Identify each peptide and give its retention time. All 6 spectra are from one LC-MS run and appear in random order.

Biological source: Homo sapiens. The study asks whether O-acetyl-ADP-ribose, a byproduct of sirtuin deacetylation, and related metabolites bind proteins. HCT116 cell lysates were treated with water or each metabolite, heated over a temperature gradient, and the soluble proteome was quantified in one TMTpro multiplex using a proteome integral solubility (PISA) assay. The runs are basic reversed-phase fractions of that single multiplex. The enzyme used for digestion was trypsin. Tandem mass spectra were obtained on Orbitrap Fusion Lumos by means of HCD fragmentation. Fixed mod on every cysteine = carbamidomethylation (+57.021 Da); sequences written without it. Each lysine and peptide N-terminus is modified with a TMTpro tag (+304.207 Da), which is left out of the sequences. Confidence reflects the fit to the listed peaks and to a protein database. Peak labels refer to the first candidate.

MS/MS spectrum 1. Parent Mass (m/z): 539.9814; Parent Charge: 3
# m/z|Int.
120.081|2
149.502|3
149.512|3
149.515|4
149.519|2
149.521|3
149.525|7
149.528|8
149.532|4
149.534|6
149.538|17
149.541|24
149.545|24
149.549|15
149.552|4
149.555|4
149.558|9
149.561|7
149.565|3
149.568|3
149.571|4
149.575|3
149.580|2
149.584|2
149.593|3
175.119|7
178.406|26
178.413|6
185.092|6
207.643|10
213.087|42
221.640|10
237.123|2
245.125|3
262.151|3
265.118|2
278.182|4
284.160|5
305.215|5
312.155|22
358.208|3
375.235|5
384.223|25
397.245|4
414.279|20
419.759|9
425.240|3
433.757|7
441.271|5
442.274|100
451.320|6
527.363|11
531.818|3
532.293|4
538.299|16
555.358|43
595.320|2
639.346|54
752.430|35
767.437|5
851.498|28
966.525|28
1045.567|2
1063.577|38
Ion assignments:
  175.119 y1 +R
  262.151 y2 +S
  375.235 y3 +L
  538.299 y4 +Y
  639.346 y5 +T
  752.430 y6 +I
  851.498 y7 +V
  966.525 y8 +D
  1063.577 y9 +P
  532.293 y9^2
  442.274 b1 +H
  221.640 b1^2
  555.358 b2 +I
  278.182 b2^2
  767.437 b4 +PD
  384.223 b4^2
  433.757 b5^2 +V
  245.125 y2-17
  358.208 y3-17
  1045.567 y9-18
  531.818 b7-18^2
  414.279 a1
  527.363 a2
  185.092 int PD-28
  213.087 int PD
  237.123 int TY-28
  265.118 int TY
  312.155 int PDV
  425.240 int IPDV
  305.215 cleaved tag
Candidate sequences: {"HIPDVITYLSR": "very high"}
RT: 62.1 min

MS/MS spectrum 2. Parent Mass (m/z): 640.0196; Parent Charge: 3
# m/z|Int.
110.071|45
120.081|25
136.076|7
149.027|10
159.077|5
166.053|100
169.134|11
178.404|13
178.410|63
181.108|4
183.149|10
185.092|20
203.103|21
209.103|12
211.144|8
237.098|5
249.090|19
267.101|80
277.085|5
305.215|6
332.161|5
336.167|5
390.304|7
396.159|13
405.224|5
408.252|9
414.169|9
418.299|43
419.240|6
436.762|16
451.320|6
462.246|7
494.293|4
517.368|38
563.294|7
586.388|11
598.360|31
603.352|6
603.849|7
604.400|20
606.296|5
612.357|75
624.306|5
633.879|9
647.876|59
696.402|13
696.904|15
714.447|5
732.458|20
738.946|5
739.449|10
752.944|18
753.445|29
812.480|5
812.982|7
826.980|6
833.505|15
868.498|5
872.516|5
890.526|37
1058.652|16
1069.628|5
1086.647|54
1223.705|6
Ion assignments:
  166.053 y1 +M(+15.99)
  267.101 y2 +T
  414.169 y3 +F
  624.306 y5 +PI
  418.299 b1 +L
  517.368 b2 +V
  604.400 b3 +S
  732.458 b4 +Q
  833.505 b5 +T
  890.526 b6 +G
  1086.647 b8 +PV
  1223.705 b9 +H
  612.357 b9^2
  647.876 b10^2 +A
  696.402 b11^2 +P
  752.944 b12^2 +I
  203.103 y2-64
  249.090 y2-18
  396.159 y3-18
  606.296 y5-18
  586.388 b3-18
  714.447 b4-18
  872.516 b6-18
  1069.628 b8-17
  603.352 b9-18^2
  603.849 b9-17^2
  390.304 a1
  1058.652 a8
  159.077 int TG
  181.108 int HA-28
  183.149 int PI-28
  209.103 int HA
  211.144 int PI
  405.224 int PVHA
  419.240 int HAPI
  110.071 H immonium
  120.081 F immonium
  305.215 cleaved tag
  696.904 b11^2 isotope
  753.445 b12^2 isotope
Candidate sequences: {"LVSQTGPVHAPIFTM(+15.99)": "very high"}
RT: 64.7 min

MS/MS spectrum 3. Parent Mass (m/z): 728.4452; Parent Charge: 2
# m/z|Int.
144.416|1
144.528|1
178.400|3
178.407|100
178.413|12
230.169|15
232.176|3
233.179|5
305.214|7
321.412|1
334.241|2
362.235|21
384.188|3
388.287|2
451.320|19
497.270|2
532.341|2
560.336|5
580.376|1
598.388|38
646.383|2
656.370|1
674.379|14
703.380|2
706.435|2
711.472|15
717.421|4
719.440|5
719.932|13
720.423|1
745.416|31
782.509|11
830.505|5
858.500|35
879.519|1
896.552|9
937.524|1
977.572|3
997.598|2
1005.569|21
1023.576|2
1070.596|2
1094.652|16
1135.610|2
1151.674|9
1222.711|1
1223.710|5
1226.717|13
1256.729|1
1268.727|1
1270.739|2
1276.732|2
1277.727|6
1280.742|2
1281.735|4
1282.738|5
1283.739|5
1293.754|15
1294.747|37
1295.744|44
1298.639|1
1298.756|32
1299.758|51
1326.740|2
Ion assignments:
  451.320 y1 +K
  598.388 y2 +F
  711.472 y3 +I
  782.509 y4 +A
  896.552 y5 +N
  997.598 y6 +T
  1094.652 y7 +P
  362.235 b1 +G
  560.336 b3 +PT
  674.379 b4 +N
  745.416 b5 +A
  858.500 b6 +I
  1005.569 b7 +F
  580.376 y2-18
  879.519 y5-17
  656.370 b4-18
  334.241 a1
  532.341 a3
  646.383 a4
  717.421 a5
  830.505 a6
  977.572 a7
  719.440 prec-18^2
  719.932 prec-17^2
  384.188 int PTNA
  497.270 int PTNAI
  305.214 cleaved tag
Candidate sequences: {"GPTNAIFK": "very high"}
RT: 37.0 min

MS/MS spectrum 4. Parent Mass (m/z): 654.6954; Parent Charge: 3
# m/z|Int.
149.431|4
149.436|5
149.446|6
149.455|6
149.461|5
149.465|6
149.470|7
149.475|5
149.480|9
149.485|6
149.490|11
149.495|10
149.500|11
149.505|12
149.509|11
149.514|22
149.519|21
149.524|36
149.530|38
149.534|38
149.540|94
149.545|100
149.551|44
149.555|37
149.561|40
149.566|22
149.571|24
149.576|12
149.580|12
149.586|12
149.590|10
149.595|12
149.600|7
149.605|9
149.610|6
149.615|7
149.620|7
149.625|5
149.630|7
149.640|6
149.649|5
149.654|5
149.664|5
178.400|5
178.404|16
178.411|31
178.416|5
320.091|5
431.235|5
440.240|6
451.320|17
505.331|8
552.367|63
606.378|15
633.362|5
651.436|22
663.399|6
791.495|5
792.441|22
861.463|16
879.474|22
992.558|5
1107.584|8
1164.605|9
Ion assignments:
  451.320 y1 +K
  552.367 y2 +T
  651.436 y3 +V
  505.331 b2 +SL
  606.378 b3 +T
  663.399 b4 +G
  792.441 b5 +E
  879.474 b6 +S
  992.558 b7 +L
  1107.584 b8 +N(+0.98)
  1164.605 b9 +G
  791.495 y5-64
  861.463 b6-18
  633.362 prec-64^3
  320.091 int N(+0.98)GM(+15.99)
Candidate sequences: {"SLTGESLN(+0.98)GM(+15.99)VTK": "very high"}
RT: 34.1 min

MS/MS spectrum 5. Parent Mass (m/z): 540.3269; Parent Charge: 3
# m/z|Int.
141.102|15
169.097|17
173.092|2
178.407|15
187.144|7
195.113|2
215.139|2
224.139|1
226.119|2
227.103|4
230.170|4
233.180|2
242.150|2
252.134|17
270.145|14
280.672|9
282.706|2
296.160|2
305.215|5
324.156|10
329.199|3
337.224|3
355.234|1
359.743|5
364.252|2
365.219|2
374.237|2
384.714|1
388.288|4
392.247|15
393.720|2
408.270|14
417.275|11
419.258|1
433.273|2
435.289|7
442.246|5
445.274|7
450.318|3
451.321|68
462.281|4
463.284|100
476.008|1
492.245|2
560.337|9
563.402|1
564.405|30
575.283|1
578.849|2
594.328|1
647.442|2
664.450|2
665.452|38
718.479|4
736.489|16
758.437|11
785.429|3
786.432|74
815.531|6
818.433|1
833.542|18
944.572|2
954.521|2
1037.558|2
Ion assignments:
  451.321 y1 +K
  564.405 y2 +L
  282.706 y2^2
  665.452 y3 +T
  736.489 y4 +A
  833.542 y5 +P
  417.275 y5^2
  578.849 y8^2 +PPE
  392.247 b1 +S
  463.284 b2 +A
  560.337 b3 +P
  786.432 b5 +PE
  954.521 b7 +PA
  647.442 y3-18
  718.479 y4-18
  359.743 y4-18^2
  815.531 y5-18
  408.270 y5-18^2
  944.572 y6-18
  445.274 b2-18
  1037.558 b8-18
  364.252 a1
  435.289 a2
  758.437 a5
  141.102 int AP-28
  169.097 int AP
  173.092 int AT
  187.144 int TL-28
  195.113 int PP
  215.139 int TL
  227.103 int PE
  252.134 int PAT-18
  270.145 int PAT
  324.156 int PPE
  492.245 int PPEPA
  305.215 cleaved tag
Candidate sequences: {"SAPPEPATLK": "very high"}
RT: 23.8 min

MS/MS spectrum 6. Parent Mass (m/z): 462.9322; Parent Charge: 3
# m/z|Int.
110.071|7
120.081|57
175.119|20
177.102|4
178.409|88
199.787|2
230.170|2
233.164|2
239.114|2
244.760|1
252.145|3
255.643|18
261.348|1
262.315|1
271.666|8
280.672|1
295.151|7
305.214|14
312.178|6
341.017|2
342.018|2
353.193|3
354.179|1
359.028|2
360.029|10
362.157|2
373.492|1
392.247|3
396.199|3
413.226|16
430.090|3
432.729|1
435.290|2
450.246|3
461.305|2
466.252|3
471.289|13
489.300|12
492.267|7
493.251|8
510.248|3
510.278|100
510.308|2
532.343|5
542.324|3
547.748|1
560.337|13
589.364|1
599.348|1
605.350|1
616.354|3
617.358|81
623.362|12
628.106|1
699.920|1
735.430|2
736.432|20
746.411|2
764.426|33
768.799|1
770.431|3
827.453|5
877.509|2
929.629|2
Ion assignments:
  175.119 y1 +R
  312.178 y2 +H
  413.226 y3 +T
  510.278 y4 +P
  255.643 y4^2
  623.362 y5 +L
  770.431 y6 +F
  827.453 y7 +G
  489.300 b2 +PS
  560.337 b3 +A
  617.358 b4 +G
  764.426 b5 +F
  877.509 b6 +L
  295.151 y2-17
  396.199 y3-17
  492.267 y4-18
  493.251 y4-17
  605.350 y5-18
  471.289 b2-18
  542.324 b3-18
  599.348 b4-18
  746.411 b5-18
  461.305 a2
  532.343 a3
  589.364 a4
  736.432 a5
  239.114 int TH
  110.071 H immonium
  120.081 F immonium
  305.214 cleaved tag
Candidate sequences: {"PSAGFLPTHR": "very high"}
RT: 19.0 min